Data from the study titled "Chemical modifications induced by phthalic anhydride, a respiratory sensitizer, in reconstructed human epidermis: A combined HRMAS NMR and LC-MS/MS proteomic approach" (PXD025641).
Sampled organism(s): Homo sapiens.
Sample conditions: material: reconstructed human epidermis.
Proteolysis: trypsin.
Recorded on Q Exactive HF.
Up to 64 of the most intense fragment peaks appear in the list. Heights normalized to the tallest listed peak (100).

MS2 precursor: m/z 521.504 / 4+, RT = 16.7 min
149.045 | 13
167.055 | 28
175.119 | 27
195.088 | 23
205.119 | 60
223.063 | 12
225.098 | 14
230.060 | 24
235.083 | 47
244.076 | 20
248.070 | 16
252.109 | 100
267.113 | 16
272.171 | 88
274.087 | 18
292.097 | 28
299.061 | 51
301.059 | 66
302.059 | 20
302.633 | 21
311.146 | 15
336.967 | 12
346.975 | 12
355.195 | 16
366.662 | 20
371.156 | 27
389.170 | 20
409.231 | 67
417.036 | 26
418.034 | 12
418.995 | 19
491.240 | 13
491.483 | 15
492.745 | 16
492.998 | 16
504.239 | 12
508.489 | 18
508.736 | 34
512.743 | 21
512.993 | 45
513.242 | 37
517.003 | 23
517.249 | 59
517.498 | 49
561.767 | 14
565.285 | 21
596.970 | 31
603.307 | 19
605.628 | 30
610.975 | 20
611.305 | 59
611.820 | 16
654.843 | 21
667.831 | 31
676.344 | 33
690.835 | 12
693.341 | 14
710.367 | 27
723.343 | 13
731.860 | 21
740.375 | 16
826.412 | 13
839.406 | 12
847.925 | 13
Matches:
- NHHGSAQEQLRDGSR[Deamidated]HPR: probable, 90%
Formula: C83H131N35O29
Calculated monoisotopic mass: 2081.9852 Da
Intensity explained: 52%
Backbone bonds with an ion: 10 of 17
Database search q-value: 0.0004
Protein's organism: Homo sapiens
Residues whose order the peaks leave open: N1-H2, G4-S5, Q9-D12, G13-R15
Peaks accounted for:
mz,ion
175.12,y1+
195.09,b3++
205.12,y3++
235.08,b2-NH3+
252.11,b2+
267.11,b5++
272.17,y2+
302.63,b6++
366.66,b7++
371.16,b3-H2O+
389.17,b3+
409.23,y3+
517.00,precursor-H2O++++
517.25,precursor-NH3++++
517.50,precursor-NH3++++ isotope
603.31,y10-NH3++
611.31,y16+++
611.82,y10++
667.83,y11-NH3++
676.34,y11++
693.34,y6-NH3+
710.37,y6+
731.86,y12-NH3++
740.38,y12++
839.41,y15-NH3++
847.93,y15++